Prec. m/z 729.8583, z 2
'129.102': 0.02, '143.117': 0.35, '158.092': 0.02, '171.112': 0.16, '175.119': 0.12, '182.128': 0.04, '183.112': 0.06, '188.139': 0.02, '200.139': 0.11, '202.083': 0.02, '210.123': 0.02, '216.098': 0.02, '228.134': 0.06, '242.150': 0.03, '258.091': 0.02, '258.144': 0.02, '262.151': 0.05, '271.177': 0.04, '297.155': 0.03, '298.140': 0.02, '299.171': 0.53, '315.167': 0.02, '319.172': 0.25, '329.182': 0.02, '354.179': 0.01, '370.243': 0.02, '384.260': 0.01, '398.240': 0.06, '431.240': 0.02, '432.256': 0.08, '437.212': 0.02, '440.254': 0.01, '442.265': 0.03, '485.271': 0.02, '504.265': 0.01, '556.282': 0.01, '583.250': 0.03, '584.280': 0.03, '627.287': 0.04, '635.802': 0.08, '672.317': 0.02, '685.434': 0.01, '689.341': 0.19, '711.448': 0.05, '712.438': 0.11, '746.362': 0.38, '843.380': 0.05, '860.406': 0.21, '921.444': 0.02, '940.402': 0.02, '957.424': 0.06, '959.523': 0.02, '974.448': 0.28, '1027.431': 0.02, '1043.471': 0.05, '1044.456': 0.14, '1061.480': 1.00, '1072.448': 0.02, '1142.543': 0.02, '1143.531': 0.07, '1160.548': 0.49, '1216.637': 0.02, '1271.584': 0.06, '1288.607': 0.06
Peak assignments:
m/z 143.12: a2
m/z 158.09: y1-NH3
m/z 171.11: b2
m/z 175.12: y1
m/z 200.14: int(QV-CO)
m/z 202.08: int(SN)
m/z 228.13: int(QV)
m/z 242.15: int(IQ)
m/z 258.09: int(PC[Carbamidomethyl])
m/z 258.14: int(LGS)
m/z 262.15: y2
m/z 271.18: a3
m/z 297.16: int(QVS-H2O)
m/z 299.17: b3
m/z 315.17: int(QVS)
m/z 319.17: y3
m/z 370.24: a4
m/z 398.24: b4
m/z 432.26: y4
m/z 485.27: b5
m/z 635.80: y12-H2O^2
m/z 672.32: y6-NH3
m/z 689.34: y6
m/z 746.36: y7
m/z 843.38: y8-NH3
m/z 860.41: y8
m/z 957.42: y9-NH3
m/z 974.45: y9
m/z 1043.47: y10-H2O
m/z 1044.46: y10-NH3
m/z 1061.48: y10
m/z 1142.54: y11-H2O
m/z 1143.53: y11-NH3
m/z 1160.55: y11
m/z 1271.58: y12-NH3
m/z 1288.61: y12
Candidate: GIQVSNNGPC[Carbamidomethyl]LGSR [confident, 99%]
Mods: carbamidomethylation on C10 | Chemical formula: C58H99N21O21S | Theoretical neutral mass: 1457.7045 Da | Share of listed intensity explained: 88% | Bonds covered: 11 of 13 | Protein: Long-chain-fatty-acid--CoA ligase 1 (ACSL1, P33121) | Location: 99-112 | Observed mass: 1457.702 Da | Residues the ladder does not order: G1-I2, P9-C10

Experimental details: Species of origin: Homo sapiens. Sample conditions: material: retinal pigment epithelium, organelle-enriched fraction; clinical group: no AMD (Minnesota Grading System stage 1). Proteins were digested with trypsin. Data were collected on Orbitrap Fusion Lumos.